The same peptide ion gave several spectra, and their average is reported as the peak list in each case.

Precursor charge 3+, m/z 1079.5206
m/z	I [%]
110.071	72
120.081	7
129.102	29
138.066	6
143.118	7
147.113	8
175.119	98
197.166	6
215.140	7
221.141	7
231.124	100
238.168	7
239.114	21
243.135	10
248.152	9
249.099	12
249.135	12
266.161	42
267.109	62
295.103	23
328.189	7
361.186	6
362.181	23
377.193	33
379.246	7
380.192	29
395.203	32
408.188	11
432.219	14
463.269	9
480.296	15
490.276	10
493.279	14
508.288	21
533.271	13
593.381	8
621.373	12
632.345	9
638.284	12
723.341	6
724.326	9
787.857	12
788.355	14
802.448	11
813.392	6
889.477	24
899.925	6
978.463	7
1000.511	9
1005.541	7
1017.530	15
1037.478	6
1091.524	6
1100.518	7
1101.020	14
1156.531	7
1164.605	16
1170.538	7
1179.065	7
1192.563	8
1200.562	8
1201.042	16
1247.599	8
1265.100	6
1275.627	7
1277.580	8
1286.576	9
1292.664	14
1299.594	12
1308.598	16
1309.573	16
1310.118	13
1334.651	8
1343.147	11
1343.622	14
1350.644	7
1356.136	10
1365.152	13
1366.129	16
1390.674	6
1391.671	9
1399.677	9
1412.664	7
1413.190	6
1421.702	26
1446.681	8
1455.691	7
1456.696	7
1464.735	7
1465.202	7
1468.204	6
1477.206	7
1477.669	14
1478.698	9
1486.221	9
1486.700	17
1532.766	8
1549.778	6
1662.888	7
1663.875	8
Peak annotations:
175.119 → y1
361.186 → y3
432.219 → y4
533.271 → y5
632.345 → y6
802.448 → y8
889.477 → y9
1017.530 → y10
1164.605 → y11
1292.664 → y12
1421.702 → y13
1549.778 → y14
1662.888 → y15
1100.518 → y20^2
1200.562 → y22^2
1265.100 → y23^2
1308.598 → y24^2
1365.152 → y25^2
1486.221 → y27^2
266.161 → b2
395.203 → b3
508.288 → b4
621.373 → b5
638.284 → b11^2
723.341 → b13^2
787.857 → b14^2
1000.511 → y10-NH3
1275.627 → y12-NH3
1532.766 → y14-NH3
1156.531 → y21-NH3^2
1299.594 → y24-H2O^2
1356.136 → y25-H2O^2
1412.664 → y26-H2O^2
1413.190 → y26-NH3^2
1477.206 → y27-H2O^2
1477.669 → y27-NH3^2
248.152 → b2-H2O
249.135 → b2-NH3
377.193 → b3-H2O
490.276 → b4-H2O
1091.524 → b10-NH3
899.925 → b16-NH3^2
1343.622 → b24-H2O^2
238.168 → a2
480.296 → a4
593.381 → a5
215.140 → int. EI-CO
239.114 → int. HE-CO
243.135 → int. EI
249.099 → int. HE-H2O
267.109 → int. HE
362.181 → int. HEI-H2O
380.192 → int. HEI
493.279 → int. HEII
110.071 → imm H
120.081 → imm F
788.355 → b14^2 iso1
1101.020 → y20^2 iso1
1486.700 → y27^2 iso1
1663.875 → y15 iso1
Best candidate: KHEIISEAEAEVAEIQEQFQSGLVTAGER and a potassium ion in place of a proton (+37.956 Da), position not fixed by the fragments, 99%
Protein: DNA-directed RNA polymerase subunit beta' (rpoC, P0A8T7)
Location: 650-678

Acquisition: Material from Escherichia coli was analysed. MS2 fragmentation method: HCD.